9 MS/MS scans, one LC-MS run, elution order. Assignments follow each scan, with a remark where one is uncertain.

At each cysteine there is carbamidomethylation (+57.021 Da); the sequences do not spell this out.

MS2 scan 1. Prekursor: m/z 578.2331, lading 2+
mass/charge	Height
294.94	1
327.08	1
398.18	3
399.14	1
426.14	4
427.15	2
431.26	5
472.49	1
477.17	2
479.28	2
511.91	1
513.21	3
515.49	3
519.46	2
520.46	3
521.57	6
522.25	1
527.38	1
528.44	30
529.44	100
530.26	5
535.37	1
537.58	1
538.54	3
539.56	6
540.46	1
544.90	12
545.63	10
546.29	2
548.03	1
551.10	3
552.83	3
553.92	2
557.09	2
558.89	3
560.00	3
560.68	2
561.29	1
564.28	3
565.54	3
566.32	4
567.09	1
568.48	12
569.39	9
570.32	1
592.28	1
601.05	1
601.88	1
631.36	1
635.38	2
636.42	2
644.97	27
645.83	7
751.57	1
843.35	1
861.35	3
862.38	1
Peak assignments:
mz,ion
477.17,y5
861.35,y9
431.26,y9++
529.44,p-H3PO4++
What it could be:
* (ac)-AT(ph)PEASGSGEK | very high, 98%
Mods: acetylation on the N-terminus and phosphorylation on T2 | Theoretical neutral mass: 1154.4493 Da | Bonds covered: 2 of 10 | Protein's organism: Mus musculus

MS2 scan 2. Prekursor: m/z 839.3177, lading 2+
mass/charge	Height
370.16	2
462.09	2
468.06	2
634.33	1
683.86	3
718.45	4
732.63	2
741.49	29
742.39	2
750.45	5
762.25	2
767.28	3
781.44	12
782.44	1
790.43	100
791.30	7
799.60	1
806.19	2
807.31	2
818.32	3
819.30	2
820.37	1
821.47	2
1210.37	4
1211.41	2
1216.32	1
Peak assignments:
mz,ion
462.09,y4
818.32,y8
1210.37,y11
683.86,y12++
767.28,y13++
468.06,b4
1216.32,b11
718.45,y13-H3PO4++
370.16,b4-H3PO4
762.25,b7-H3PO4
790.43,p-H3PO4++
819.30,y8 isotope
1211.41,y11 isotope
What it could be:
* SGS(ph)RPQS(ph)PSGDAESR | moderate, 75%
* S(ph)GSRPQS(ph)PSGDAESR | very low, 10%
Too few site-determining ions to place the modification firmly.
Protein's organism: Mus musculus

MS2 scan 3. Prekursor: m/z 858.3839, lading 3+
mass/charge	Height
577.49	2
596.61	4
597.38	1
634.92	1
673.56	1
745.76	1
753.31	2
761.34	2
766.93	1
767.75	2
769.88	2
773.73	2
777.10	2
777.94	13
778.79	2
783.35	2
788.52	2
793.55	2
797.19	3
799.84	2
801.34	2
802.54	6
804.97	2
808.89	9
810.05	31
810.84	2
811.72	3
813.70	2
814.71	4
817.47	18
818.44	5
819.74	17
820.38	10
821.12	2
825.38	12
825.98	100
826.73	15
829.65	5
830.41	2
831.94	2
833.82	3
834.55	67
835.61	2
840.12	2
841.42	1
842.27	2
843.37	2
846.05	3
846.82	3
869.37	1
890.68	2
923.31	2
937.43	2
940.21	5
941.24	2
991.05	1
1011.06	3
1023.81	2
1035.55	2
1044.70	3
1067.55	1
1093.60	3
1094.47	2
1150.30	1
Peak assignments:
mz,ion
817.47,y14++
1011.06,y18++
825.38,b7
940.21,b8
1093.60,b19++
842.27,b8-H3PO4
769.88,b14-H3PO4++
1044.70,b19-H3PO4++
808.89,y14-NH3++ or y14-H2O++
810.05,b21+++ or b14-H2O++
825.98,p-H3PO4+++
843.37,b8-H3PO4 isotope
941.24,b8 isotope
What it could be:
* RTQS(ph)SGQDGRPQEEPHAEDLQK | moderate, 65%
* RTQSS(ph)GQDGRPQEEPHAEDLQK | very low, 20%
* RT(ph)QSSGQDGRPQEEPHAEDLQK | very low, 10%
Too few site-determining ions to place the modification firmly.
Protein's organism: Mus musculus

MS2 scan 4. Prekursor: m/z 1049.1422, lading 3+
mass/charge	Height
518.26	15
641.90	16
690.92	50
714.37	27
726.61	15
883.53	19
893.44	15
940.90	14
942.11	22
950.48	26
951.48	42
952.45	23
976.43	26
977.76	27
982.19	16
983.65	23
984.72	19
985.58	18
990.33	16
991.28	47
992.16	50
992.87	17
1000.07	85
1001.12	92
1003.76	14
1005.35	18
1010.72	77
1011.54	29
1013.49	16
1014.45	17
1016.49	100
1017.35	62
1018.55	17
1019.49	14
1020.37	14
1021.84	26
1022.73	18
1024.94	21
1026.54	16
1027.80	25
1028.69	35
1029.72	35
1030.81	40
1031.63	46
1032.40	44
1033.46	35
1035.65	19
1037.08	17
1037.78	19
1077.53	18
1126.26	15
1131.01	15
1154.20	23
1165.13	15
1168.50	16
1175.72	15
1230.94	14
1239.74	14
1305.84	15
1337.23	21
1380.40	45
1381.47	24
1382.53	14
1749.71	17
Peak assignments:
mz,ion
518.26,y4
714.37,y6
1154.20,y10
1380.40,y12
690.92,y12++
950.48,y17++
1000.07,y18++
1337.23,y25++
883.53,b17++
1027.80,y20-H3PO4++
1239.74,y24-H3PO4++
976.43,b9-NH3
1126.26,y21++ or y22-H3PO4++
1016.49,p-H3PO4+++
1381.47,y12 isotope
What it could be:
* QSEQPVKPVGPVM(ox)DDAAPEDSAS(ph)PVSQQR | high, 85%
* QSEQPVKPVGPVM(ox)DDAAPEDS(ph)ASPVSQQR | very low, 5%
Too few site-determining ions to place the modification firmly.
Mods: oxidation on M13 and phosphorylation on S23 | Theoretical neutral mass: 3144.4071 Da | Bonds covered: 7 of 28

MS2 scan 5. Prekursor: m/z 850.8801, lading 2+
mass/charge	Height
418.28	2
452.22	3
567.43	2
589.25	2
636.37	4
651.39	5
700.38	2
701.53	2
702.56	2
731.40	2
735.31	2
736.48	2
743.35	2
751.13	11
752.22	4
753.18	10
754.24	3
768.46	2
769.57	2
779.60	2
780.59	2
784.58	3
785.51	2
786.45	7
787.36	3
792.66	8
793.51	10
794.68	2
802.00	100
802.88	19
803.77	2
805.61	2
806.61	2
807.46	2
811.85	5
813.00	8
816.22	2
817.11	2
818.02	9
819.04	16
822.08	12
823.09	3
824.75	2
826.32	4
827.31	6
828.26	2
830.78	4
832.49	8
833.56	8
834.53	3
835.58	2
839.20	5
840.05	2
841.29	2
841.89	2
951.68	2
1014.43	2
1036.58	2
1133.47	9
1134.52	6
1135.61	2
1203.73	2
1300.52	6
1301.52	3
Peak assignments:
mz,ion
636.37,y6
1036.58,y10
1133.47,y11
1300.52,y12
832.49,y8-H2O
753.18,b8-H3PO4
751.13,y7 or y14++
802.00,p-H3PO4++
841.89,p-H2O++
754.24,b8-H3PO4 isotope
1134.52,y11 isotope
What it could be:
* AETVS(ph)PGEVDAM(ox)TLGK | very high, 98%
Mods: phosphorylation on S5 and oxidation on M12 | Theoretical neutral mass: 1699.7376 Da | Bonds covered: 4 of 15 | Protein's organism: Mus musculus

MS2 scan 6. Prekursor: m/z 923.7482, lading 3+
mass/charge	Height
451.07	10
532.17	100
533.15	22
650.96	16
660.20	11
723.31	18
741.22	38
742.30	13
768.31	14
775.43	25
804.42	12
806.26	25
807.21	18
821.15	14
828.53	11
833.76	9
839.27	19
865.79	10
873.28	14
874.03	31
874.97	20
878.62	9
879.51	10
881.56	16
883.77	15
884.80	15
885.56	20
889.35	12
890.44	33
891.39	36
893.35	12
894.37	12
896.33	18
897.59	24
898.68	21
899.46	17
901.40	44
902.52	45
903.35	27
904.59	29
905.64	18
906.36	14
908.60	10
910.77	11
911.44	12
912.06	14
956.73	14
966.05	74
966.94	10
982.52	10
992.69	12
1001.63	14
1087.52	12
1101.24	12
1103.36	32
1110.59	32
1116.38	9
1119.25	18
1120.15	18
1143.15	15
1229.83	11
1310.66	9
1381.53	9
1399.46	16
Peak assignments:
mz,ion
532.17,y4
660.20,y5
804.42,y7
901.40,y8
1103.36,y10
889.35,y17++
966.05,y19++
1001.63,y20++
1087.52,y22++
768.31,b7
839.27,b8
833.76,b17++
741.22,b8-H3PO4
821.15,b8-H2O
982.52,b11-H3PO4
775.43,b16-H2O++
1110.59,b23-H2O++
1119.25,b24-H3PO4++ or b23++
533.15,y4 isotope
742.30,b8-H3PO4 isotope
What it could be:
* TVS(ph)VEGDAPGSDLSTAVDSPGSQPPYR | moderate, 65%
* T(ph)VSVEGDAPGSDLSTAVDSPGSQPPYR | very low, 20%
Too few site-determining ions to place the modification firmly.
Protein's organism: Mus musculus

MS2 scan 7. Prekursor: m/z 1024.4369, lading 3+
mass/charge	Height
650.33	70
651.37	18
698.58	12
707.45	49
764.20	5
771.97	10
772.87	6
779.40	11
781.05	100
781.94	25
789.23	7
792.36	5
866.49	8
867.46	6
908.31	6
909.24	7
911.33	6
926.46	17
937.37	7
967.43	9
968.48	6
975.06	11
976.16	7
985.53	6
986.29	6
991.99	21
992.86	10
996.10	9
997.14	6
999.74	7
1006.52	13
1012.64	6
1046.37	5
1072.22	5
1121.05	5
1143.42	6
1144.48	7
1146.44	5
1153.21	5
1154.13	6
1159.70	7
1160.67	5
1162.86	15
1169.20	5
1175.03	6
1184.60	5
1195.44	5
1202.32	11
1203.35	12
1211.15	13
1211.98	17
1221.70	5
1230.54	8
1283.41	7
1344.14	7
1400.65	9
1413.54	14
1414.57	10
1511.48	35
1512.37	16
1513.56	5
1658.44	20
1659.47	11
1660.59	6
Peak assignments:
mz,ion
650.33,y6
779.40,y7
866.49,y8
967.43,y9
707.45,y13++
781.05,y14++
1283.41,b10
1511.48,b12
1658.44,b13
1344.14,b23++
1400.65,b24++
771.97,y14-H2O++
1162.86,b20-H3PO4++
1202.32,b20-H2O++
1211.15,b21-H3PO4++ or b20++
1413.54,y13 or b12-H3PO4
991.99,p-H3PO4+++
651.37,y6 isotope
968.48,y9 isotope
1512.37,b12 isotope
1659.47,b13 isotope
What it could be:
* KTS(ph)FDQDS(ph)DVDIFPSDFTSEPPALPR | low, 40%
* KT(ph)S(ph)FDQDSDVDIFPSDFTSEPPALPR | very low, 25%
* KT(ph)SFDQDS(ph)DVDIFPSDFTSEPPALPR | very low, 20%
* other | very low, 15%
Too few site-determining ions to place the modification firmly.
Protein's organism: Mus musculus

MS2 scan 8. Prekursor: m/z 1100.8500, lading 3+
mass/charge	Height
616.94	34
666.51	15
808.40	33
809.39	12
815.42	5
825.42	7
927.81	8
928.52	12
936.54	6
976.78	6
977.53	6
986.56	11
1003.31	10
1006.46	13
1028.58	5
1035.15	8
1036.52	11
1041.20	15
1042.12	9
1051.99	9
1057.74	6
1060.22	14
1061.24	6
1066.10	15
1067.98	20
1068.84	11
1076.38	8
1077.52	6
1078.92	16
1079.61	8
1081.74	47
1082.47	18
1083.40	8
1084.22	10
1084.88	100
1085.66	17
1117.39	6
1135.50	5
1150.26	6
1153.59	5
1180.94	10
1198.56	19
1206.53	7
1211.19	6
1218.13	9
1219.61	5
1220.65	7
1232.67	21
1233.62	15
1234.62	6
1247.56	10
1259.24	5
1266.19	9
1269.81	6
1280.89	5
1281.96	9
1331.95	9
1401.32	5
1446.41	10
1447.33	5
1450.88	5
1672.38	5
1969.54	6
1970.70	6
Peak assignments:
mz,ion
808.40,y7
1036.52,y9
1135.50,y10
1232.67,y11
616.94,y11++
666.51,y12++
815.42,y15++
928.52,y17++
1041.20,y19++
1446.41,b13
1672.38,b15
1969.54,b18
1035.15,b19++
936.54,b18-H3PO4++
1084.22,b21-H3PO4++
1401.32,b27-H3PO4++
1450.88,b28-H3PO4++
809.39,y7 isotope
1233.62,y11 isotope
1447.33,b13 isotope
What it could be:
* VAGEAAET(ph)DS(ph)EPEPEPTVVPVDLPPLVVQR | high, 90%
Mods: phosphorylation on T8 and phosphorylation on S10 | Theoretical neutral mass: 3299.5252 Da | Bonds covered: 8 of 29 | Protein's organism: Mus musculus

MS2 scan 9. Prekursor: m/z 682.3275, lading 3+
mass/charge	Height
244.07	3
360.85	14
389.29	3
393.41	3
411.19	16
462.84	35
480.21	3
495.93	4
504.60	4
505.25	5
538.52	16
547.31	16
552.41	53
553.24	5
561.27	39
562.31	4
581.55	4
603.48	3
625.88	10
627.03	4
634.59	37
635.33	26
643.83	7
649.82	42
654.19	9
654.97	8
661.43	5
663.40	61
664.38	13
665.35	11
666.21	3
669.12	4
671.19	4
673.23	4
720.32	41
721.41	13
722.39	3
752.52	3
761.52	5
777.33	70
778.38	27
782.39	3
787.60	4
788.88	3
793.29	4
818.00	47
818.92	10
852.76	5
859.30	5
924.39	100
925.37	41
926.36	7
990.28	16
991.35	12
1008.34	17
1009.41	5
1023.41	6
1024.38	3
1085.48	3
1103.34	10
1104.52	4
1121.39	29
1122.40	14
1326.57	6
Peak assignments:
mz,ion
244.07,y2
411.19,y3
720.32,y6
360.85,y6++
777.33,y7
389.29,y7++
924.39,y8
462.84,y8++
1008.34,b9
504.60,b9++
1121.39,b10
561.27,b10++
634.59,b11++
663.40,b12++
761.52,b14++
818.00,b15++
480.21,b5-H3PO4
990.28,b9-H2O
1023.41,b10-H3PO4
552.41,b10-H2O++
625.88,b11-H2O++
654.19,b12-H2O++
649.82,p-H3PO4+++
721.41,y6 isotope
778.38,y7 isotope
925.37,y8 isotope
991.35,b9-H2O isotope
1009.41,b9 isotope
1024.38,b10-H3PO4 isotope
1122.40,b10 isotope
What it could be:
* LPS(ph)ISDLDSIFGPVLS(ph)PK | low, 60%
* LPSIS(ph)DLDSIFGPVLS(ph)PK | low, 40%
Too few site-determining ions to place the modification firmly.
Protein's organism: Mus musculus

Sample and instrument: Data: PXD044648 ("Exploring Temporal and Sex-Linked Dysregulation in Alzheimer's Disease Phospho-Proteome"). Sample: Mus musculus. Hippocampus lysed in 2% SDS with protease/phosphatase inhibitors, FASP digestion with LysC/trypsin, C18 desalting, TiO2 phosphopeptide enrichment; 300 ng injected, randomized; NanoAcquity UPLC with Orbitrap Elite LC-MS/MS. The sample: material: hippocampus; time: 9 months of age; extract: TiO2-enriched phosphopeptides. Proteins were cut into peptides with trypsin. Spectra were recorded on LTQ Orbitrap Elite using CID fragmentation. Fragment masses are of low resolution, good to about 0.5 m/z.